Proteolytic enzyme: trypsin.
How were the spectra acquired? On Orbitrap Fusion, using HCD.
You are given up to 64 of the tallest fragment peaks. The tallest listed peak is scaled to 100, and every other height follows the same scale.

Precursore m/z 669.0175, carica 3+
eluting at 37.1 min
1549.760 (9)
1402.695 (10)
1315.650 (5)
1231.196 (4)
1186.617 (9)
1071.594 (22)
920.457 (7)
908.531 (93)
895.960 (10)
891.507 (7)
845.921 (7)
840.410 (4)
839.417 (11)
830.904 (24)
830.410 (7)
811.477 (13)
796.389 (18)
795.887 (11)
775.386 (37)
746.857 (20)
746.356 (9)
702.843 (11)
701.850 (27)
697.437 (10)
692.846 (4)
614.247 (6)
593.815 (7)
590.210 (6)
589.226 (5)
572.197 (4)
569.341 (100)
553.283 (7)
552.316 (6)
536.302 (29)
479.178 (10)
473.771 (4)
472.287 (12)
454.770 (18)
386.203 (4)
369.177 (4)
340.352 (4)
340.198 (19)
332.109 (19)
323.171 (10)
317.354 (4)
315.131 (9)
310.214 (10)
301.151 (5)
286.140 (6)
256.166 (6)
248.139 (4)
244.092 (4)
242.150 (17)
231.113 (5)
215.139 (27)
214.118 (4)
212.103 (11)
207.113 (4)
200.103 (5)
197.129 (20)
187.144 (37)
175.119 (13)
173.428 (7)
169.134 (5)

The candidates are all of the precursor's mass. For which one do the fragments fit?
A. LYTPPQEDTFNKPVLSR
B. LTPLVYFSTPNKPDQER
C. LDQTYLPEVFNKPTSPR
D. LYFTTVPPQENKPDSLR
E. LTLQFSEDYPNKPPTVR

E. Series b and y, matched ions: 1 for A, 3 for B, 1 for C, 1 for D and 18 for E.

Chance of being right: 0.99
Peak assignments:
mz,ion
175.119,y_1
187.144,a_2
197.129,b_2-H2O
212.103,PN internal
215.139,b_2
242.150,LQ internal
310.214,b_3-H2O
332.109,SED internal
340.198,PNK internal
454.770,y_8²⁺
472.287,y_4
479.178,FSED internal
536.302,y_9²⁺
552.316,y_5-NH3
569.341,y_5
593.815,y_10²⁺
692.846,y_12-H2O²⁺
697.437,y_6
701.850,y_12²⁺
775.386,y_13²⁺
811.477,y_7
830.410,y_14-H2O²⁺
830.904,y_14-NH3²⁺
839.417,y_14²⁺
891.507,y_8-NH3
895.960,y_15²⁺
908.531,y_8
1071.594,y_9
1186.617,y_10
1402.695,y_12
1549.760,y_13